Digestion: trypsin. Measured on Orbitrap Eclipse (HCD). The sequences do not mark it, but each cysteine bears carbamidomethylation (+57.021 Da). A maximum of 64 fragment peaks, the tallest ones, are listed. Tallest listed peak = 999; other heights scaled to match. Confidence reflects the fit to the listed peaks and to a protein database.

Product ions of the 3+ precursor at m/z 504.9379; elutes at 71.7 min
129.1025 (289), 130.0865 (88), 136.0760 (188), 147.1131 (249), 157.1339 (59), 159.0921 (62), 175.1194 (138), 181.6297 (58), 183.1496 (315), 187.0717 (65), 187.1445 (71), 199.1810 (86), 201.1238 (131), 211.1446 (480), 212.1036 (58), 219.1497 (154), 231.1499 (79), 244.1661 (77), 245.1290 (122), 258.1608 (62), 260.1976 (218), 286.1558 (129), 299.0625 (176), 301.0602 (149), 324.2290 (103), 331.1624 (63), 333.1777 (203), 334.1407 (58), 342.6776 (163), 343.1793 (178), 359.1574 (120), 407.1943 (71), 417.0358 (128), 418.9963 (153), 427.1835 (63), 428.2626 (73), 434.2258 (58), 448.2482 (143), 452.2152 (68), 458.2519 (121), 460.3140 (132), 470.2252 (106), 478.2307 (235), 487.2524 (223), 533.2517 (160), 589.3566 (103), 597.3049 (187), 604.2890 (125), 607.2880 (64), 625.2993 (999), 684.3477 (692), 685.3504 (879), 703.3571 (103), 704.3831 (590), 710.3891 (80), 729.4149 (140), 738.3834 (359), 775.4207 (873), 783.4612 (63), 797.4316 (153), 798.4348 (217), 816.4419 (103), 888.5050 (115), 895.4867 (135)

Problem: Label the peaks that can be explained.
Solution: 129.1025 = y_1-H2O; 130.0865 = y_1-NH3; 136.0760 = Y immonium; 147.1131 = y_1; 187.0717 = int(DA); 187.1445 = y_3++; 201.1238 = int(SL); 260.1976 = y_2; 334.1407 = int(DAF); 407.1943 = b_3; 460.3140 = y_4; 478.2307 = b_4; 589.3566 = y_5; 597.3049 = a_5; 607.2880 = b_5-H2O; 625.2993 = b_5; 684.3477 = y_12-NH3++; 704.3831 = y_6; 710.3891 = a_6; 738.3834 = b_6; 775.4207 = y_7; 888.5050 = y_8

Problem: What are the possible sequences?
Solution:
- KYDAFLAS(+27.99)ESLIK (90%)

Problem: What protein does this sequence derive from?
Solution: Ribosomal protein (Rpl10a, A0A8C2MZX3), residues 107 to 119.

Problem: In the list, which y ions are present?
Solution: y1, y2, y3, y4, y5, y6, y7 and y8.

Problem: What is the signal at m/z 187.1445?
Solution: m/z 187.1445 corresponds to y_3++, i.e. the last 3 residues (LIK), charge 2+.

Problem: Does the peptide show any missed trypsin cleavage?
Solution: Missed cleavages: 1; C-terminal to K1.